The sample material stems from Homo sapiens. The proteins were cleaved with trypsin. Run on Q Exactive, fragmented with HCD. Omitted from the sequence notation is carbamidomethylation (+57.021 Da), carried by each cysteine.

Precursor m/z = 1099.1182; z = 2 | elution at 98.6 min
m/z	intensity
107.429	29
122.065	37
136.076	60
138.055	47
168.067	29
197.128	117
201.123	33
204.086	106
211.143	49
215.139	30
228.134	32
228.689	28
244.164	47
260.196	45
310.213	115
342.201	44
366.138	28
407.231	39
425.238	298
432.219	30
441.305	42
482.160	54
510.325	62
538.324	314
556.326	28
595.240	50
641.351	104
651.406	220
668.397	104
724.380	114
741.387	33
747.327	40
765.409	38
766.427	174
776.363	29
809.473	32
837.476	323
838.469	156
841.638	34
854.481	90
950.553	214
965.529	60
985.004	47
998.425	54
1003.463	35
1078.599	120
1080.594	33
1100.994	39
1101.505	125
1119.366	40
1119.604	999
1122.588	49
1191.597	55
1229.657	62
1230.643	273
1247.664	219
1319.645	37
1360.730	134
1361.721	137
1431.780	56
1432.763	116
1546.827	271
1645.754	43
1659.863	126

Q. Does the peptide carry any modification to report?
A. Negative.

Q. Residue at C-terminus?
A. Lysine, K.

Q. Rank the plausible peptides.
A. PVLDLIDAIQPGSINYDLLK
ID confidence: near certain, 99%

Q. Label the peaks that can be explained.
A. 260.196 y2, 765.409 y6, 965.529 y8, 1119.604 y10, 1247.664 y11, 1360.730 y12, 1431.780 y13, 1659.863 y15, 197.128 b2, 310.213 b3, 425.238 b4, 538.324 b5, 651.406 b6, 766.427 b7, 837.476 b8, 950.553 b9, 1078.599 b10, 1546.827 b15, 1229.657 y11-H2O, 1230.643 y11-NH3, 407.231 b4-H2O, 510.325 a5, 809.473 a8, 201.123 internal-SI, 228.134 internal-IN, 342.201 internal-LDL, 136.076 imm Y

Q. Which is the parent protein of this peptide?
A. Plastin-2 (LCP1, P13796), residues 551 to 570.